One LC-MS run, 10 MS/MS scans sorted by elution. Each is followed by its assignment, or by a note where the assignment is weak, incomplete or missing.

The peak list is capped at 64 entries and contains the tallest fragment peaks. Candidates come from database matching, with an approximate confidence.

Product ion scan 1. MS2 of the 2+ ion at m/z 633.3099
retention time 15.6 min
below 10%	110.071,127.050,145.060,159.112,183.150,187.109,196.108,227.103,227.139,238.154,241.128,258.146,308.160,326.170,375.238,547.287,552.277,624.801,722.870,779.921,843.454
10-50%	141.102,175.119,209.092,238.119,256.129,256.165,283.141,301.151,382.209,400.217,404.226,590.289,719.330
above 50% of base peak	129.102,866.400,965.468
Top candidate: (+57.02)-DKVFEADTQR
Conf.: about even
Competing matches: D(+57.02)KVFEADTQR (less likely); DK(+57.02)VFEADTQR (less likely)
Localization is not certain.
Labelled peaks for the first candidate: 175.119 (y1); 404.226 (y3); 590.289 (y5); 719.330 (y6); 866.400 (y7); 965.468 (y8); 301.151 (b2); 400.217 (b3); 547.287 (b4); 283.141 (b2-H2O); 382.209 (b3-H2O); 145.060 (a1); 624.801 (p-NH3^2); 375.238 (int KVF)

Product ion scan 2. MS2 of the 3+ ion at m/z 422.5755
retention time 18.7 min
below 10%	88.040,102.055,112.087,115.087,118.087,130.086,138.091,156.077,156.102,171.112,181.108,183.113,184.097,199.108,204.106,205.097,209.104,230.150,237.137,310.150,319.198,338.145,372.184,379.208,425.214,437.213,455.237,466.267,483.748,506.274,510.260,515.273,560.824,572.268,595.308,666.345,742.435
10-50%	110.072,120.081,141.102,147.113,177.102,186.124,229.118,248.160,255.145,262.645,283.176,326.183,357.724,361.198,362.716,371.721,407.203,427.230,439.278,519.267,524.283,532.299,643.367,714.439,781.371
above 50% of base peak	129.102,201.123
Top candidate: GFRPGKVPTAHV
Conf.: almost certain
Calculated monoisotopic mass: 1264.7040 Da
From protein: Trigger factor (tig, B8GX17)
Protein's organism: Caulobacter vibrioides
Labelled peaks: 118.087 (y1); 255.145 (y2); 326.183 (y3); 427.230 (y4); 524.283 (y5); 262.645 (y5^2); 205.097 (b2); 361.198 (b3); 515.273 (b5); 643.367 (b6); 742.435 (b7); 371.721 (b7^2); 237.137 (y2-H2O); 506.274 (y5-H2O); 362.716 (b7-H2O^2); 177.102 (a2); 714.439 (a7); 171.112 (int PT-CO); 181.108 (int AH-CO); 186.124 (int GK); 199.108 (int PT); 209.104 (int AH); 283.176 (int PGK); 310.150 (int TAH); 407.203 (int PTAH); 439.278 (int RPGK); 110.072 (imm. H); 112.087 (imm. R-NH3); 120.081 (imm. F)

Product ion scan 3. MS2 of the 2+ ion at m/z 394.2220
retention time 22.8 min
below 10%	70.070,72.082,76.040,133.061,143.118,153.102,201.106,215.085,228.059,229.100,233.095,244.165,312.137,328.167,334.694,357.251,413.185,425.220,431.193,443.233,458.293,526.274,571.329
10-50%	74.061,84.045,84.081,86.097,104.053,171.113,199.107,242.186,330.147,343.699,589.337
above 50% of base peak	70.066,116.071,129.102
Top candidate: TPMTLKP
Conf.: almost certain
Calculated monoisotopic mass: 786.4310 Da
From protein: Translation initiation factor IF-2 (infB, Q9AC25)
Protein's organism: Caulobacter vibrioides
Labelled peaks: 116.071 (y1); 244.165 (y2); 357.251 (y3); 458.293 (y4); 589.337 (y5); 343.699 (y6^2); 199.107 (b2); 330.147 (b3); 431.193 (b4); 571.329 (y5-H2O); 334.694 (y6-H2O^2); 312.137 (b3-H2O); 413.185 (b4-H2O); 526.274 (b5-H2O); 74.061 (a1); 171.113 (a2); 201.106 (int PM-CO); 215.085 (int MT-H2O); 229.100 (int PM); 233.095 (int MT); 242.186 (int LK); 443.233 (int PMTL); 70.066 (imm. P); 84.081 (imm. K-NH3); 86.097 (imm. L/I); 104.053 (imm. M)

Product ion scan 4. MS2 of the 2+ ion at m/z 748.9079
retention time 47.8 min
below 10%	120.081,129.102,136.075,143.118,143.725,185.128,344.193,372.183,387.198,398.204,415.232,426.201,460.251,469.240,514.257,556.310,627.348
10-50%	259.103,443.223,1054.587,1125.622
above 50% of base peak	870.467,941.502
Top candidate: GSNLALAPVVDVARD
Conf.: highly likely
Calculated monoisotopic mass: 1495.7995 Da
From protein: beta-glucosidase (CCNA_03149, A0A0H3CBJ4)
Protein's organism: Caulobacter vibrioides
Labelled peaks: 460.251 (y4); 870.467 (y8); 941.502 (y9); 1054.587 (y10); 1125.622 (y11); 259.103 (b3); 372.183 (b4); 443.223 (b5); 556.310 (b6); 627.348 (b7); 426.201 (b5-NH3); 344.193 (a4); 415.232 (a5); 185.128 (int LA)

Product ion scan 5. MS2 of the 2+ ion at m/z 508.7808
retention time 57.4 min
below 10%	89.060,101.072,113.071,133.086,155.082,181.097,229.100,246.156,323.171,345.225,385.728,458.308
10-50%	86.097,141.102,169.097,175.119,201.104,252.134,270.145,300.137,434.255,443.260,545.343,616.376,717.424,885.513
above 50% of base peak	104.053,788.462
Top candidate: MPATASLVAR
Conf.: almost certain
Calculated monoisotopic mass: 1015.5485 Da
From protein: Soluble lytic murein transglycosylase SdpA (sdpA, A0A0H3C7P1)
Protein's organism: Caulobacter vibrioides
Labelled peaks: 175.119 (y1); 246.156 (y2); 345.225 (y3); 458.308 (y4); 545.343 (y5); 616.376 (y6); 717.424 (y7); 788.462 (y8); 885.513 (y9); 443.260 (y9^2); 229.100 (b2); 300.137 (b3); 385.728 (y8-H2O^2); 434.255 (y9-H2O^2); 201.104 (a2); 141.102 (int PA-CO); 169.097 (int PA); 252.134 (int PAT-H2O); 270.145 (int PAT); 86.097 (imm. L/I); 104.053 (imm. M)

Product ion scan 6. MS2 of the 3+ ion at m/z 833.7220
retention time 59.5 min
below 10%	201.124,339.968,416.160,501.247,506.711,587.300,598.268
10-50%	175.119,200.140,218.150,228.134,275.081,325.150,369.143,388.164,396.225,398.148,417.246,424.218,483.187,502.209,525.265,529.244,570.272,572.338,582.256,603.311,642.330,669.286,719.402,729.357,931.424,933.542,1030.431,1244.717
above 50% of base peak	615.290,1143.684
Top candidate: NLC(+57.02)NIPC(+57.02)SALLSSDITASVNC(+47.98)AK
Conf.: about even
Labelled peaks: 218.150 (y2); 369.143 (y3); 483.187 (y4); 582.256 (y5); 669.286 (y6); 228.134 (b2); 388.164 (b3); 502.209 (b4); 615.290 (b5); 201.124 (y2-NH3); 598.268 (b5-NH3); 200.140 (a2); 587.300 (a5); 275.081 (int C(+57.02)N); 416.160 (int PC(+57.02)SA); 501.247 (int LC(+57.02)NI); 529.244 (int PC(+57.02)SAL); 642.330 (int PC(+57.02)SALL)

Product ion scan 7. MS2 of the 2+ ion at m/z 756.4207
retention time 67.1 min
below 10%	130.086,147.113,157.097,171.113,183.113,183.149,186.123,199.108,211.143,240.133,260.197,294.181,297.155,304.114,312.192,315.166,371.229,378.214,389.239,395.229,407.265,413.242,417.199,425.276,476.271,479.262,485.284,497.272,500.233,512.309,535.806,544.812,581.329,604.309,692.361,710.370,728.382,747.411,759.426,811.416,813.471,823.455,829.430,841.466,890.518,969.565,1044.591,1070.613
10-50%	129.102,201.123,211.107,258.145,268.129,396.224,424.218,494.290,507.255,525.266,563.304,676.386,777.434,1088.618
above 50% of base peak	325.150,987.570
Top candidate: LN(-17.03)GGVTPLTLSSELK
Conf.: more likely than not
Labelled peaks: 147.113 (y1); 260.197 (y2); 389.239 (y3); 476.271 (y4); 563.304 (y5); 676.386 (y6); 777.434 (y7); 890.518 (y8); 987.570 (y9); 494.290 (y9^2); 1088.618 (y10); 544.812 (y10^2); 211.107 (b2); 268.129 (b3); 325.150 (b4); 424.218 (b5); 525.266 (b6); 129.102 (y1-H2O); 130.086 (y1-NH3); 371.229 (y3-H2O); 759.426 (y7-H2O); 969.565 (y9-H2O); 485.284 (y9-H2O^2); 1070.613 (y10-H2O); 535.806 (y10-H2O^2); 507.255 (b6-H2O); 604.309 (b7-H2O); 183.113 (a2); 240.133 (a3); 297.155 (a4); 396.224 (a5); 497.272 (a6); 747.411 (p-H2O^2); 157.097 (int GV); 171.113 (int TP-CO); 183.149 (int PL-CO); 199.108 (int TP); 201.123 (int VT); 211.143 (int PL); 258.145 (int GVT); 294.181 (int TPL-H2O); 304.114 (int SSE); 312.192 (int TPL); 315.166 (int GGVT); 413.242 (int TPLT); 417.199 (int LSSE); 425.276 (int PLTL); 512.309 (int PLTLS)

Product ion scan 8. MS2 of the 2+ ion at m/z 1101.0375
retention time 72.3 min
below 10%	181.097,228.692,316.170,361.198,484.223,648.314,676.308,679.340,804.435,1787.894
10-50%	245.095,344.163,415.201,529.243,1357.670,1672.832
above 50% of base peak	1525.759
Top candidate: PM(+15.99)VANFPAPPTEEASTAIWR
Conf.: more likely than not
Competing matches: P(+15.99)MVANFPAPPTEEASTAIWR (less likely)
Localization is not certain.
From protein: Soluble lytic murein transglycosylase SdpA (sdpA, A0A0H3C7P1)
Protein's organism: Caulobacter vibrioides
Labelled peaks for the first candidate: 361.198 (y2); 804.435 (y7); 1357.670 (y12); 679.340 (y12^2); 1525.759 (y14); 1672.832 (y15); 245.095 (b2); 344.163 (b3); 415.201 (b4); 529.243 (b5); 676.308 (b6); 181.097 (b2-CH4SO); 316.170 (a3); 648.314 (a6)

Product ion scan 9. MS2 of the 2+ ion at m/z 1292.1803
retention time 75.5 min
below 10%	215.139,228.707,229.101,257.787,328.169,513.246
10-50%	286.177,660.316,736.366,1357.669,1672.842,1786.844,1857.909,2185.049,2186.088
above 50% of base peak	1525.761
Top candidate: TLALPMVANFPAPPTEEASTAIWR
Conf.: highly likely
Calculated monoisotopic mass: 2582.3203 Da
From protein: Soluble lytic murein transglycosylase SdpA (sdpA, A0A0H3C7P1)
Protein's organism: Caulobacter vibrioides
Labelled peaks: 1357.669 (y12); 1525.761 (y14); 1672.842 (y15); 1786.844 (y16); 1857.909 (y17); 2185.049 (y20); 215.139 (b2); 286.177 (b3); 229.101 (int PM); 328.169 (int PMV); 513.246 (int PMVAN); 660.316 (int PMVANF)

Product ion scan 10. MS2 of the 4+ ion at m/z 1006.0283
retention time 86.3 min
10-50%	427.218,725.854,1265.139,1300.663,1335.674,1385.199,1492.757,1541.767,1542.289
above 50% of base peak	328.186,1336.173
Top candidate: LDVAPISEIVDVVAADTFTRPIYAGN(+0.98)ALETVQSSDSKK
Conf.: less likely
Competing matches: LDVAPISEIVDVVAADTFTRPIYAGNALETVQ(+0.98)SSDSKK (less likely)
Localization is not certain.
Labelled peaks for the first candidate: 1265.139 (y23^2); 1300.663 (y24^2); 1336.173 (y25^2); 1492.757 (y28^2); 1542.289 (y29^2); 328.186 (b3)

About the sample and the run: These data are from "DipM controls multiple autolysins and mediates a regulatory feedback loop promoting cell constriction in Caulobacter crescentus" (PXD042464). The sample was taken from Caulobacter vibrioides. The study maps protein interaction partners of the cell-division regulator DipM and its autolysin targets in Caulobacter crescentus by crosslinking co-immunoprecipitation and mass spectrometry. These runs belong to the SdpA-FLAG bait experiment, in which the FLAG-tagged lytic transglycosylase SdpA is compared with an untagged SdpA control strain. Conditions of this sample: strain: NA1000 derivative; material: cells; extract: anti-FLAG co-immunoprecipitation after formaldehyde crosslinking. The enzyme used for digestion was trypsin. For these measurements the instrument was Q Exactive Plus and fragmentation was done by HCD.